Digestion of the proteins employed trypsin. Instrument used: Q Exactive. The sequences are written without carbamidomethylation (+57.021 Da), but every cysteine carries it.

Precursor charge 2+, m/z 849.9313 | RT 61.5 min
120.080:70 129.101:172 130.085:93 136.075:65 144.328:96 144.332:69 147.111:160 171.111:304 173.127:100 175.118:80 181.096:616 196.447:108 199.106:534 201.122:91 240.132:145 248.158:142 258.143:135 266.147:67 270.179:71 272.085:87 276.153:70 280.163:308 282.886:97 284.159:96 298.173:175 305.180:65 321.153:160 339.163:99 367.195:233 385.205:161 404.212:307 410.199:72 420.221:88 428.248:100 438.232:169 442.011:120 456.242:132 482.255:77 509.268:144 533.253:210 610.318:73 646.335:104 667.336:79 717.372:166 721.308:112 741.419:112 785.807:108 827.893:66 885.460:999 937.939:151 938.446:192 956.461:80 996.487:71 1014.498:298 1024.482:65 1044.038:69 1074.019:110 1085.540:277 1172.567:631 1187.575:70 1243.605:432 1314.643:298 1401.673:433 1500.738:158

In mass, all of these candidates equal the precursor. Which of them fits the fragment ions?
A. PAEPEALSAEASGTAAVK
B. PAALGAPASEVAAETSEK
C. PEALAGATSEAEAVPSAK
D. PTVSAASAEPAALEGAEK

PTVSAASAEPAALEGAEK, choice D. Matched b and y ions per candidate: 1 for A, 3 for B, 4 for C and 18 for D.

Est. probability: 99%
Peak identities: [(147.111, "y1"), (276.153, "y2"), (404.212, "y4"), (533.253, "y5"), (646.335, "y6"), (717.372, "y7"), (885.460, "y9"), (1014.498, "y10"), (1085.540, "y11"), (1172.567, "y12"), (1243.605, "y13"), (1314.643, "y14"), (1401.673, "y15"), (1500.738, "y16"), (199.106, "b2"), (298.173, "b3"), (385.205, "b4"), (456.242, "b5"), (129.101, "y1-H2O"), (130.085, "y1-NH3"), (258.143, "y2-H2O"), (996.487, "y10-H2O"), (181.096, "b2-H2O"), (280.163, "b3-H2O"), (367.195, "b4-H2O"), (438.232, "b5-H2O"), (509.268, "b6-H2O"), (667.336, "b8-H2O"), (171.111, "a2"), (270.179, "a3"), (428.248, "a5"), (173.127, "TV-CO internal"), (201.122, "TV internal"), (240.132, "PAA internal"), (482.255, "PAALE internal")]